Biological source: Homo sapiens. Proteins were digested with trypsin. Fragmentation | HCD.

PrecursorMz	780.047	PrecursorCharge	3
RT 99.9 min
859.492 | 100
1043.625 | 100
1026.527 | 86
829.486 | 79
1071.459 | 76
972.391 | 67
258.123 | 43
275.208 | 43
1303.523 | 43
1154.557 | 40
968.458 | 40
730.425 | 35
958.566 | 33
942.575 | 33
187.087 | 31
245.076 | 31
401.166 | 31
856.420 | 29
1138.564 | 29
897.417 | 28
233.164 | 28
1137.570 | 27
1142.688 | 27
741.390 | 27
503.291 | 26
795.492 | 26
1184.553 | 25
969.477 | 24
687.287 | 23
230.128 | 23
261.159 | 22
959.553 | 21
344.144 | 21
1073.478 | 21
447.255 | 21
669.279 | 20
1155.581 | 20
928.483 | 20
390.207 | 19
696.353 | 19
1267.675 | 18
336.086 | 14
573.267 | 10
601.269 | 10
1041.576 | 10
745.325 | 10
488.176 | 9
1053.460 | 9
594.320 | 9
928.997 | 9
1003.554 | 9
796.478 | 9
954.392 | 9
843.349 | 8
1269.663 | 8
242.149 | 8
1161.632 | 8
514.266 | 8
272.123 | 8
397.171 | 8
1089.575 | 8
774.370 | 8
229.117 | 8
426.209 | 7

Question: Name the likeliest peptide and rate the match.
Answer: {"KYDFDSSEVLQGLDFFGN(+0.98)KK": "almost certain"}

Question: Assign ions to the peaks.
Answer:
y2 275.208
y4 447.255
y5 594.320
b5 669.279
y6 741.390
prec-NH3+++ 774.370
b7 843.349
y7 856.420
b8-H2O 954.392
b8 972.391
y9 1026.527
b9-H2O 1053.460
b9 1071.459
y10-NH3 1137.570
y10-NH3 isotope 1138.564
b10 1184.553
y11 1267.675